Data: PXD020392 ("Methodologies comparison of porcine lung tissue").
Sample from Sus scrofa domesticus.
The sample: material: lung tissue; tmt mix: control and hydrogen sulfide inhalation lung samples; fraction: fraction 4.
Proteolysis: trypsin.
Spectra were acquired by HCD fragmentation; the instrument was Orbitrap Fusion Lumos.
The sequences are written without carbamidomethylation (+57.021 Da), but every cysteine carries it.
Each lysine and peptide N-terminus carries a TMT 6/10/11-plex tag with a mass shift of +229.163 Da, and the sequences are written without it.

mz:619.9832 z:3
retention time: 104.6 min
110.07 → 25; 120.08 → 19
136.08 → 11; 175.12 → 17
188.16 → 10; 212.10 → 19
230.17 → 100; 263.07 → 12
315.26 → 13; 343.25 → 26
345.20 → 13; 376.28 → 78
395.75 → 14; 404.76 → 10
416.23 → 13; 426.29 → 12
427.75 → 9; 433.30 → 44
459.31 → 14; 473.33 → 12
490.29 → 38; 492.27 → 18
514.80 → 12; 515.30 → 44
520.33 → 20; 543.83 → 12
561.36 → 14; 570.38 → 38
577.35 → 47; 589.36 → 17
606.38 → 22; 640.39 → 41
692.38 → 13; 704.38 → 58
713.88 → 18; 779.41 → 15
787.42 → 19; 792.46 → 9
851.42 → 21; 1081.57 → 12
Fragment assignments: whole tag 230.17 | int DM(ox) 263.07 | a1 315.26 | b1 343.25 | y1 376.28 | b2-64 426.29 | y2 433.30 | b2 490.29 | y3 520.33 | a3 561.36 | y4 577.35 | b3 589.36 | b4-64 640.39 | y5 692.38 | b4 704.38 | y6 779.41 | b5-64 787.42 | b5 851.42
Peptide matches: {"IM(ox)VDM(ox)LDSDGSGK": "high, 99%"}
Elemental formula: C71[13C]8H134N16[15N]2O28S2; Monoisotopic mass: 1856.9265 Da; Mass error: +0.7 ppm; Matched intensity: 61%; Bond coverage: 11 of 12; Observed mass: 1856.928 Da; Order taken from the database: L6-D7